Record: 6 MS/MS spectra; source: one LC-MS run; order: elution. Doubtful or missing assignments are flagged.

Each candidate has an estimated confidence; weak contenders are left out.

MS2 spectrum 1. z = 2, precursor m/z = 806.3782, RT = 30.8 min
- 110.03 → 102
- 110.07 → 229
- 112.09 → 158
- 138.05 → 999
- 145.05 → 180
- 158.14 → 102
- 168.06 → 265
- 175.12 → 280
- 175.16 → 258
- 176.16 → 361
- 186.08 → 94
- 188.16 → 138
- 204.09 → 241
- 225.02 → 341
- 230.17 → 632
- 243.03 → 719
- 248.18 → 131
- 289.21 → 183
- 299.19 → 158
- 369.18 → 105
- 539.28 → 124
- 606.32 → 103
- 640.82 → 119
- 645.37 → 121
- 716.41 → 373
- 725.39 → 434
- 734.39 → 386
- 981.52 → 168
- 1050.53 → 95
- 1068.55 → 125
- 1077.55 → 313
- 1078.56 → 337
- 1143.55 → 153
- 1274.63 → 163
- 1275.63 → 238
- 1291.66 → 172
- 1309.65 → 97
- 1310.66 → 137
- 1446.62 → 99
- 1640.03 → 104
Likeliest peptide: [+229.1629]-S[+79.9663]M[+15.9949]SHQAAIASQR
Posterior probability: 0.90
Next best: n/a
Peak labels:
| m/z | ion |
|---|---|
| 110.07 | imm. H |
| 112.09 | imm. R-NH3 |
| 175.12 | y1 |
| 230.17 | tag ion |
| 369.18 | a1 |
| 645.37 | y6 |
| 716.41 | y7 |
| 981.52 | y9 |
| 1050.53 | y10-H2O |
| 1068.55 | y10 |

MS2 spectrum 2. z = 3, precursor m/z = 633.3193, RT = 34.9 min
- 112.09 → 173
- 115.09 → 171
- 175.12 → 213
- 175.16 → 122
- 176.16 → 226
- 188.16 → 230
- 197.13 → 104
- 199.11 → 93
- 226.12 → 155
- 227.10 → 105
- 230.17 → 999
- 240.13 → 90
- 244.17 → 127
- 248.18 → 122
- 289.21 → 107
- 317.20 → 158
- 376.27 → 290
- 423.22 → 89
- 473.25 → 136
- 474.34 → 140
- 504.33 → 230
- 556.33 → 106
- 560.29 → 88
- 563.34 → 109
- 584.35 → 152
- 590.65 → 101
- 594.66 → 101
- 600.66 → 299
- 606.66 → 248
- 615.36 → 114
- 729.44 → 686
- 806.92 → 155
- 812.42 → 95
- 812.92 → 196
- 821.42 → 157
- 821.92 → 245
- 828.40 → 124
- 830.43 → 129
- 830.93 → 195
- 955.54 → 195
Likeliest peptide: [+229.1629]-SSS[+79.9663]SERPEPQQK[+229.1629]
Posterior probability: 0.40
Next best: [+229.1629]-SS[+79.9663]SSERPEPQQK[+229.1629] (0.35); [+229.1629]-SSSS[+79.9663]ERPEPQQK[+229.1629] (0.20)
Same sequence; the site is what is uncertain.
Peak labels for the leading candidate:
| m/z | ion |
|---|---|
| 112.09 | imm. R-NH3 |
| 230.17 | tag ion |
| 289.21 | a1 |
| 317.20 | b1 |
| 376.27 | y1 |
| 423.22 | b6-H3PO4 2+ |
| 473.25 | b3-H3PO4 |
| 504.33 | y2 |
| 556.33 | y7 2+ |
| 560.29 | b4-H3PO4 |
| 600.66 | precursor-H3PO4 3+ |
| 615.36 | y3-NH3 |
| 729.44 | y4 |
| 955.54 | y6 |

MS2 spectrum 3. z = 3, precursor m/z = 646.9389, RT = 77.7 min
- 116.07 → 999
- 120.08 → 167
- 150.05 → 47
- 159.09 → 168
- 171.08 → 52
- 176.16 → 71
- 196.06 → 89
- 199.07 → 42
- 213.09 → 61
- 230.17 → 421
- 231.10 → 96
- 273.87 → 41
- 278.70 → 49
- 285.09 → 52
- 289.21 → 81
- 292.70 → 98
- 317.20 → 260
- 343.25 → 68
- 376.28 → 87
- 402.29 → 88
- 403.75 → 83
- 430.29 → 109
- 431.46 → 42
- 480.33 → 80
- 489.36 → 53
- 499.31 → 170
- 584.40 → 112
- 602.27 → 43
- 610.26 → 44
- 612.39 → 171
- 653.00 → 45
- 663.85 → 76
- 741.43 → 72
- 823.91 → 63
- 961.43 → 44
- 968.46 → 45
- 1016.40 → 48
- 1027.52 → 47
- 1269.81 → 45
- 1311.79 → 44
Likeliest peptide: [+229.1629]-SLS[+79.9663]LES[+79.9663]TDRGSWDP
Posterior probability: 0.35
Next best: [+229.1629]-SLS[+79.9663]LESTDRGS[+79.9663]WDP (0.35); [+229.1629]-SLS[+79.9663]LEST[+79.9663]DRGSWDP (0.25)
Same sequence; the site is what is uncertain.
Peak labels for the leading candidate:
| m/z | ion |
|---|---|
| 116.07 | y1 |
| 159.09 | imm. W |
| 213.09 | y2-H2O |
| 230.17 | tag ion |
| 231.10 | y2 |
| 289.21 | a1 |
| 317.20 | b1 |
| 402.29 | a2 |
| 430.29 | b2 |
| 499.31 | b3-H3PO4 |
| 612.39 | b4-H3PO4 |
| 741.43 | b5-H3PO4 |

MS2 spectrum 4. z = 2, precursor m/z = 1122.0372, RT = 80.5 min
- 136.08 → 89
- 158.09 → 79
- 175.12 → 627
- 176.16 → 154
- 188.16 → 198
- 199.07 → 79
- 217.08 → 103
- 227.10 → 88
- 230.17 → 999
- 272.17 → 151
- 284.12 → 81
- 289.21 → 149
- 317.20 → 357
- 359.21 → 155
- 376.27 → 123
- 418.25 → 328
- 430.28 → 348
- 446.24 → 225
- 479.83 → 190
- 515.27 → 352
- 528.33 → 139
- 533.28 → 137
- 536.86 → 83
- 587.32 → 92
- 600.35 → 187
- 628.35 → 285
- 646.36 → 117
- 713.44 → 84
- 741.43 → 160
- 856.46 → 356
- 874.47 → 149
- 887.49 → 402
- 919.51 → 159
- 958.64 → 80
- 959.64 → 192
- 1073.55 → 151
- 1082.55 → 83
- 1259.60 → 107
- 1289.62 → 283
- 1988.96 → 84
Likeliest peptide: [+229.1629]-SES[+79.9663]LIDASEDSQLEAAIR
Posterior probability: 0.80
Next best: [+229.1629]-SESLIDAS[+79.9663]EDSQLEAAIR (0.20)
Same sequence; the site is what is uncertain.
Peak labels for the leading candidate:
| m/z | ion |
|---|---|
| 158.09 | y1-NH3 |
| 175.12 | y1 |
| 199.07 | int(SE-H2O) |
| 217.08 | int(SE) |
| 230.17 | tag ion |
| 289.21 | a1 |
| 317.20 | b1 |
| 418.25 | a2 |
| 430.28 | y4 |
| 446.24 | b2 |
| 515.27 | b3-H3PO4 |
| 628.35 | b4-H3PO4 |
| 741.43 | b5-H3PO4 |
| 856.46 | b6-H3PO4 |
| 887.49 | y8 |
| 1289.62 | y12 |

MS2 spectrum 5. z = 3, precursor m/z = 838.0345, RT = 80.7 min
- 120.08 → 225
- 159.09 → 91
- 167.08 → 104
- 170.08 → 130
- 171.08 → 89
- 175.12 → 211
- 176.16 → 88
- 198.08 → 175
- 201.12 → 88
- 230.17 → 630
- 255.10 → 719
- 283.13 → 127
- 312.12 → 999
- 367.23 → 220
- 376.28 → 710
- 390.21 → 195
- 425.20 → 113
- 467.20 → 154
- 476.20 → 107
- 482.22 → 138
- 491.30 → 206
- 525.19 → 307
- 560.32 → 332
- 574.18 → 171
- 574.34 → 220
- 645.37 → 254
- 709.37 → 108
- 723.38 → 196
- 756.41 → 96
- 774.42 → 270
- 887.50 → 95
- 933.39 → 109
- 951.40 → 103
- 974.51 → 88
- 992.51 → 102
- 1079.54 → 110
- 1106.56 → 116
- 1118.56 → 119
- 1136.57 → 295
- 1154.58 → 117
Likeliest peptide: [+229.1629]-HSS[+79.9663]EDS[+79.9663]DITSLIEAM[+15.9949]DK[+229.1629]
Posterior probability: 0.30
Next best: [+229.1629]-HS[+79.9663]S[+79.9663]EDSDITSLIEAM[+15.9949]DK[+229.1629] (0.30); [+229.1629]-HS[+79.9663]SEDS[+79.9663]DITSLIEAM[+15.9949]DK[+229.1629] (0.30)
Same sequence; the site is what is uncertain.
Peak labels for the leading candidate:
| m/z | ion |
|---|---|
| 230.17 | tag ion |
| 367.23 | b1 |
| 376.28 | y1 |
| 491.30 | y2 |
| 525.19 | b7-H3PO4 2+ |
| 574.18 | b7 2+ |
| 574.34 | y3-CH4SO |
| 645.37 | y4-CH4SO |
| 709.37 | y4 |
| 774.42 | y5-CH4SO |
| 887.50 | y6-CH4SO |

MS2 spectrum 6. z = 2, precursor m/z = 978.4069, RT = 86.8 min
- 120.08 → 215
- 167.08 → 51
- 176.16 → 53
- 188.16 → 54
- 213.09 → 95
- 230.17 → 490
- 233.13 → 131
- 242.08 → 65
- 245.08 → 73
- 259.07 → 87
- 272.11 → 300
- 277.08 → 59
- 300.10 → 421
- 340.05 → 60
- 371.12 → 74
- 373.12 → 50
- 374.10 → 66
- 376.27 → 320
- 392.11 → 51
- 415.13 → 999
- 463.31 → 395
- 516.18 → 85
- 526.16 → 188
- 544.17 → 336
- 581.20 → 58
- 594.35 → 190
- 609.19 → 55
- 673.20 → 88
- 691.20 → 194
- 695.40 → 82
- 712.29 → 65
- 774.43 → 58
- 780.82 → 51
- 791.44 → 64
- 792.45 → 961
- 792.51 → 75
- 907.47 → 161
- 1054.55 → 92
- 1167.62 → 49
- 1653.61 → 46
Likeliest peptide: [+42.0106]-MS[+79.9663]GDEM[+15.9949]IFDPTMSK[+229.1629]
Posterior probability: 0.99
Next best: n/a
Peak labels:
| m/z | ion |
|---|---|
| 120.08 | imm. F |
| 213.09 | int(DP) |
| 230.17 | tag ion |
| 245.08 | int(DE) |
| 259.07 | int(EM[+15.9949]-H2O) |
| 277.08 | int(EM[+15.9949]) |
| 300.10 | b3-H3PO4 |
| 340.05 | int(S[+79.9663]GD) |
| 374.10 | int(DEM[+15.9949]-H2O) |
| 376.27 | y1 |
| 392.11 | int(DEM[+15.9949]) |
| 415.13 | b4-H3PO4 |
| 463.31 | y2 |
| 544.17 | b5-H3PO4 |
| 594.35 | y3 |
| 691.20 | b6-H3PO4 |
| 695.40 | y4 |
| 774.43 | y5-H2O |
| 792.45 | y5 |
| 907.47 | y6 |
| 1054.55 | y7 |
| 1167.62 | y8 |

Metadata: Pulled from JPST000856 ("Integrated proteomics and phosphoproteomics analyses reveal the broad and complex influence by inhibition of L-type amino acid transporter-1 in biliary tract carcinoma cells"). The origin of the sample is Homo sapiens. The sample: strain: KKU-100; material: biliary tract cancer cells; extract: IMAC phosphopeptide enrichment. The protein sample was treated with trypsin for digestion. Instrument: Q Exactive.